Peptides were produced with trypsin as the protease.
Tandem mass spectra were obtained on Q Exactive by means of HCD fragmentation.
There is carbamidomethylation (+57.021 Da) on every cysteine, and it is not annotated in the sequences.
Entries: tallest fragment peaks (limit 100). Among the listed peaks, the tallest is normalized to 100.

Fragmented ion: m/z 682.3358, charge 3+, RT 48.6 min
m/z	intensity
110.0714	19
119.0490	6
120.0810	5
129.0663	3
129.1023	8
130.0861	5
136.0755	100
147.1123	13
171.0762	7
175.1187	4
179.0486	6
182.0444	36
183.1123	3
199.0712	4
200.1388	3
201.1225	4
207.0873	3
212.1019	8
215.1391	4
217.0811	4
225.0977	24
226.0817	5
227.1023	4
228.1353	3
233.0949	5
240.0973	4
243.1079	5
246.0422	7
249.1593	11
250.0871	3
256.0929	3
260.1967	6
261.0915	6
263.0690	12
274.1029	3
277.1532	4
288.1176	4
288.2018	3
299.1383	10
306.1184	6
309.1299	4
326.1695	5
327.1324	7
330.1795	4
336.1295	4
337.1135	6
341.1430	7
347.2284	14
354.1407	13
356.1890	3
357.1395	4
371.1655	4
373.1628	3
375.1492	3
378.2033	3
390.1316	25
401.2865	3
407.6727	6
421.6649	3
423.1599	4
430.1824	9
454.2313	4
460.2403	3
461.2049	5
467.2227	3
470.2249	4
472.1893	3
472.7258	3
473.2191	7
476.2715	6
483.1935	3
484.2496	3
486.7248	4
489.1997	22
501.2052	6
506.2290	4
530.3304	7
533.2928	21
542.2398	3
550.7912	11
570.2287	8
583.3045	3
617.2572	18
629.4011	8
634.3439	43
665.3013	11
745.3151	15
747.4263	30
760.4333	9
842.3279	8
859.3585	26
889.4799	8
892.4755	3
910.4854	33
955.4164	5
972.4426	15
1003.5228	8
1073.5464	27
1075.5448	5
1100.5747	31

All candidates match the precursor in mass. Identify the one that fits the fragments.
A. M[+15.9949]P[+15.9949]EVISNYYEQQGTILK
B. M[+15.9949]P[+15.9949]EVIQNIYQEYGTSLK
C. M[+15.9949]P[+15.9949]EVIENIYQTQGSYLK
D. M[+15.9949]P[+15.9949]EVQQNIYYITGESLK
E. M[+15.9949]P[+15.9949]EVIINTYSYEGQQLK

M[+15.9949]P[+15.9949]EVQQNIYYITGESLK, option D.

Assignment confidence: fairly high, 90%
Interpreted peaks: [(129.1023, "y1-H2O"), (130.0861, "y1-NH3"), (136.0755, "imm Y"), (147.1123, "y1"), (183.1123, "internal-SL-H2O"), (199.0712, "internal-ES-H2O"), (200.1388, "internal-VQ-CO"), (201.1225, "internal-SL"), (215.1391, "internal-IT"), (217.0811, "internal-ES"), (228.1353, "internal-VQ"), (233.0949, "a2"), (243.1079, "internal-QN"), (249.1593, "internal-IY-CO"), (256.0929, "internal-GES-H2O"), (260.1967, "y2"), (261.0915, "b2"), (274.1029, "internal-GES"), (277.1532, "internal-IY"), (288.1176, "internal-TGE"), (299.1383, "internal-YY-CO"), (327.1324, "internal-YY"), (347.2284, "y3"), (356.1890, "internal-VQQ"), (371.1655, "internal-QQN"), (375.1492, "internal-TGES"), (378.2033, "internal-YIT"), (390.1316, "b3"), (461.2049, "a4"), (470.2249, "internal-P[+15.9949]EVQ"), (476.2715, "y4"), (484.2496, "internal-QQNI"), (489.1997, "b4"), (533.2928, "y5"), (617.2572, "b5"), (634.3439, "y6"), (745.3151, "b6"), (747.4263, "y7"), (842.3279, "b7-NH3"), (859.3585, "b7"), (892.4755, "y8-H2O"), (910.4854, "y8"), (955.4164, "b8-NH3"), (972.4426, "b8"), (1073.5464, "y9")]